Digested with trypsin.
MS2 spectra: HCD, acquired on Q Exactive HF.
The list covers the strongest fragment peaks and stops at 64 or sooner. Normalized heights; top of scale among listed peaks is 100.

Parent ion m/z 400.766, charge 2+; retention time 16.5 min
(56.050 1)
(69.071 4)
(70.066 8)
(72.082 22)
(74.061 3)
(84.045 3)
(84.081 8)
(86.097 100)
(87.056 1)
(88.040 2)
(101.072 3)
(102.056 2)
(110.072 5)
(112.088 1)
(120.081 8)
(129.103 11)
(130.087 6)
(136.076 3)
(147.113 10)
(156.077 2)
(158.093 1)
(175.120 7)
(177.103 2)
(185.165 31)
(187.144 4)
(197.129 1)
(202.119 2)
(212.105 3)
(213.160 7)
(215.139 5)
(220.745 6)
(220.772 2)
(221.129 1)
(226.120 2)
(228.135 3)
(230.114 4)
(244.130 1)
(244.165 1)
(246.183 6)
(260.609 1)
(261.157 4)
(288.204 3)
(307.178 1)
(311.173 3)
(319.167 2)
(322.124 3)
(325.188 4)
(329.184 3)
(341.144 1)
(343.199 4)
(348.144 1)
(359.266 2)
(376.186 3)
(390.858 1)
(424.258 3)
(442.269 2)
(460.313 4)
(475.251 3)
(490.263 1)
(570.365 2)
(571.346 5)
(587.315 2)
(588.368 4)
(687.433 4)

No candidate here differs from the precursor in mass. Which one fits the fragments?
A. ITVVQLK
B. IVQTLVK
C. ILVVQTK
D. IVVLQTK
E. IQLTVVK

It's B: IVQTLVK. In terms of matched b and y ions, the counts are 4 for A, 8 for B, 2 for C, 4 for D and 3 for E.

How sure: near certain, 99%
Ion assignments:
| m/z | ion |
|---|---|
| 86.097 | immonium L/I |
| 185.165 | a2 |
| 72.082 | immonium V |
| 129.103 | y1-H2O |
| 147.113 | y1 |
| 84.081 | immonium K-NH3 |
| 213.160 | b2 |
| 130.087 | y1-NH3 |
| 246.183 | y2 |
| 571.346 | y5-NH3 |
| 215.139 | int. TL |
| 325.188 | int. QTL-H2O |
| 230.114 | int. QT |
| 687.433 | y6 |
| 187.144 | int. TL-CO |
| 588.368 | y5 |
| 460.313 | y4 |
| 343.199 | int. QTL |
| 424.258 | b4-H2O |
| 228.135 | int. VQ |
| 212.105 | int. QT-H2O |
| 74.061 | immonium T |
| 84.045 | immonium Q-NH3 |
| 329.184 | int. VQT |
| 101.072 | immonium Q |
| 311.173 | int. VQT-H2O |
| 570.365 | y5-H2O |
| 442.269 | b4 |
| 359.266 | y3 |
| 202.119 | int. QT-CO |
| 197.129 | int. TL-H2O |